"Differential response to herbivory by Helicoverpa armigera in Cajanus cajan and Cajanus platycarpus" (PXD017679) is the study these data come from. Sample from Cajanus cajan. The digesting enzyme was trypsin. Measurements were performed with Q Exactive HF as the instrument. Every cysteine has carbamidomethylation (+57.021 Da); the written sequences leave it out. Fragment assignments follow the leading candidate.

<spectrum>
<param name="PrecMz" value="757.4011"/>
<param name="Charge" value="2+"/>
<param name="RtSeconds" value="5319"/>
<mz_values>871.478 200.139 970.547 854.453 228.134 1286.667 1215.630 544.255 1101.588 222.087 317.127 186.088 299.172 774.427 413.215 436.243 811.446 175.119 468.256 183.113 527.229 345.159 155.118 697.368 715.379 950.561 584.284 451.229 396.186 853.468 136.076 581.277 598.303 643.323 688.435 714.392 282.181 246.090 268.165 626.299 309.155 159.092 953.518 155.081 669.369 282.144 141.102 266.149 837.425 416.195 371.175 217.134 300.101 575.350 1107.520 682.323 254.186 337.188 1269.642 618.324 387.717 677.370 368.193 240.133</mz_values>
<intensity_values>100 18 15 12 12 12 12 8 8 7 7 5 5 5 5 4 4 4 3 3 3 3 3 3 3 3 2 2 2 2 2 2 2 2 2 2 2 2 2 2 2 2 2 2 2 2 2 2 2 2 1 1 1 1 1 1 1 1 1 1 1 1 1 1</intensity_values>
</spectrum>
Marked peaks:
871.478,y7+
200.139,a2+
970.547,y8+
854.453,y7-NH3+
228.134,b2+
1286.667,y11+
1215.630,y10+
544.255,b5+
1101.588,y9+
317.127,int ANM
186.088,int AN
299.172,b3+
774.427,y6+
413.215,b4+
436.243,y7++
175.119,y1+
527.229,b5-NH3+
345.159,int NMV
697.368,int PPFNQL
584.284,int PPFNQ
396.186,b4-NH3+
643.323,b6+
246.090,int NM
626.299,b6-NH3+
953.518,y8-NH3+
282.144,b3-NH3+
837.425,b8+
416.195,int ANMV
1269.642,y11-NH3+
387.717,y6++
677.370,y5+
Interpretation: NIANMVPPFNQLR
Estimated probability: 0.99
Elemental formula: C67H108N20O18S; Calculated monoisotopic mass: 1512.7871 Da; Precursor mass error: +0.3 ppm; Matched intensity: 79%; Backbone bonds with an ion: 8 of 12; Protein: Carbonic anhydrase (KK1_025603, A0A151SCH4); Species: Cajanus cajan; Observed mass: 1512.788 Da